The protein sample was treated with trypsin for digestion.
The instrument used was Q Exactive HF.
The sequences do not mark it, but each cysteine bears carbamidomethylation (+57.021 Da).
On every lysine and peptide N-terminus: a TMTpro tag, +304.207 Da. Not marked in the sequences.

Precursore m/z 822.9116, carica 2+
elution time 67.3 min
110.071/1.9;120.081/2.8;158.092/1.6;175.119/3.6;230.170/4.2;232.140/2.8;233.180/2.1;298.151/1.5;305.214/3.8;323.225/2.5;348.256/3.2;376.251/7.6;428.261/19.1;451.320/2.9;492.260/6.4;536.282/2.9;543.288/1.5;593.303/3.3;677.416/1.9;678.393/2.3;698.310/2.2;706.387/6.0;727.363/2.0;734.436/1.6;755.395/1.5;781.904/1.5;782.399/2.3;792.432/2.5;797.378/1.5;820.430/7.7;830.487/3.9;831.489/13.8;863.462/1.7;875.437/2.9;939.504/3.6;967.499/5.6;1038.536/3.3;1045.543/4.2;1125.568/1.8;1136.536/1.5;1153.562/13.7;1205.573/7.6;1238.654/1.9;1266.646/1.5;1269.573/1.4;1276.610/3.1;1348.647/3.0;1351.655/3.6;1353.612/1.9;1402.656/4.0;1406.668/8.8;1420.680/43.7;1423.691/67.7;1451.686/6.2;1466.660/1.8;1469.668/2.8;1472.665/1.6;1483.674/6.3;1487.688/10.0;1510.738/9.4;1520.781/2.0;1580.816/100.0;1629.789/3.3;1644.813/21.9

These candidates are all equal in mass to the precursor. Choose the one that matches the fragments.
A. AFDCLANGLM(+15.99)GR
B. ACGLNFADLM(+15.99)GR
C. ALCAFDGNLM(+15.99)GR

The peptide is ACGLNFADLM(+15.99)GR (B). Matched b and y ions stand at 7 for A, 13 for B and 7 for C.

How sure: confident
Identified fragments:
1644.813: precursor
428.261: y4-CH4SO
1153.562: b8
820.430: b5
1205.573: y11-CH4SO
376.251: b1
492.260: y4
706.387: b4
967.499: b6
1045.543: y10-CH4SO
305.214: intact tag
939.504: a6
175.119: y1
593.303: b3
1038.536: b7
348.256: a1
875.437: y8-CH4SO
536.282: b2
232.140: y2
120.081: F immonium
792.432: a5
678.393: a4
1238.654: a9
1125.568: a8
158.092: y1-NH3
1266.646: b9
543.288: y5-CH4SO
1136.536: b8-NH3
1269.573: y11